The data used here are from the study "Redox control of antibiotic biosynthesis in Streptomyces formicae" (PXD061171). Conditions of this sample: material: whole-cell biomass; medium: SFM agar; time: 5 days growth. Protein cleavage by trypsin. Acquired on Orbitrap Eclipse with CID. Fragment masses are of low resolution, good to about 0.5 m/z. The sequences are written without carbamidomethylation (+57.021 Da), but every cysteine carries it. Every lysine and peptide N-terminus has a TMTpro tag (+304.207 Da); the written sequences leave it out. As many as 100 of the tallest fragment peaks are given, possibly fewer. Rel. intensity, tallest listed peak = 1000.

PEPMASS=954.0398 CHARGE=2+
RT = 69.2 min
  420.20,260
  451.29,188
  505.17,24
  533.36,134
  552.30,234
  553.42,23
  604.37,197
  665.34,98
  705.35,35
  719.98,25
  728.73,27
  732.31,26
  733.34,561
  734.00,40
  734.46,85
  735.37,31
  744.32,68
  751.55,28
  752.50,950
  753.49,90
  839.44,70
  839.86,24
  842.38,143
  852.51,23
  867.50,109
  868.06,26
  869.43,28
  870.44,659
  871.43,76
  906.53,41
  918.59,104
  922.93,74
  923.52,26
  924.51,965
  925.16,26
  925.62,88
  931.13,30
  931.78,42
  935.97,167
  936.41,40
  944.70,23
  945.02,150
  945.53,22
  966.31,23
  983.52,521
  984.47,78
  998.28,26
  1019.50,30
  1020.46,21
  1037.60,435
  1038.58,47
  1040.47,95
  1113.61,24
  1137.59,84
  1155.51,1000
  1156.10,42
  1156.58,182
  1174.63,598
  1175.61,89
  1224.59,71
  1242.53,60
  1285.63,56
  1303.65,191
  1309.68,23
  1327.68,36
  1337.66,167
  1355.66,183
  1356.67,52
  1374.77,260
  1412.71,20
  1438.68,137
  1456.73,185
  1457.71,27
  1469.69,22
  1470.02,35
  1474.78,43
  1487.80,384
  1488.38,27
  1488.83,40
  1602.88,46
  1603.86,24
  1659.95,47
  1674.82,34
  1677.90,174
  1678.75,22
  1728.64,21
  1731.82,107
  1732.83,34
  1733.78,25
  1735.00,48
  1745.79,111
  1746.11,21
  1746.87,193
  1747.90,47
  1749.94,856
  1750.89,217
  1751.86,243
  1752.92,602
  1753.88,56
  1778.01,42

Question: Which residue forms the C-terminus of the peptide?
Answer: K (lysine).

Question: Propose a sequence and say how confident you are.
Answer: DLAEHIGDSLTK [0.99]

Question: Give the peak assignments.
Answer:
y(1)+: 451.29
y(2)+: 552.30
y(3)+: 665.34
y(4)+: 752.50
y(5)+: 867.50
y(6)+: 924.51
y(7)+: 1037.60
y(8)+: 1174.63
y(9)+: 1303.65
y(10)+: 1374.77
y(11)+: 1487.80
b(1)+: 420.20
b(2)+: 533.36
b(3)+: 604.37
b(4)+: 733.34
b(5)+: 870.44
b(6)+: 983.52
b(7)+: 1040.47
b(8)+: 1155.51
b(9)+: 1242.53
b(10)+: 1355.66
b(11)+: 1456.73
y(6)-H2O+: 906.53
y(7)-H2O+: 1019.50
y(9)-H2O+: 1285.63
b(5)-H2O+: 852.51
b(8)-H2O+: 1137.59
b(9)-H2O+: 1224.59
b(10)-H2O+: 1337.66
b(11)-H2O+: 1438.68
a(4)+: 705.35
a(5)+: 842.38
a(10)+: 1327.68
precursor-H2O++: 945.02
y(2)+ isotope: 553.42
y(4)+ isotope: 753.49
b(5)+ isotope: 871.43
b(6)+ isotope: 984.47
y(7)-H2O+ isotope: 1020.46
y(7)+ isotope: 1038.58
y(8)+ isotope: 1175.61
b(11)+ isotope: 1457.71

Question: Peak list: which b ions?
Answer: b1, b2, b3, b4, b5, b6, b7, b8, b9, b10 and b11.

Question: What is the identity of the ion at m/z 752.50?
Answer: mz=752.50; ion=y(4)+; description=the last 4 residues (SLTK), charge 1+

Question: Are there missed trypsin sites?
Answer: No.

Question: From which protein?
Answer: Single-stranded DNA-binding protein (KY5_2580, A0A291Q7S6), residues 63 to 74.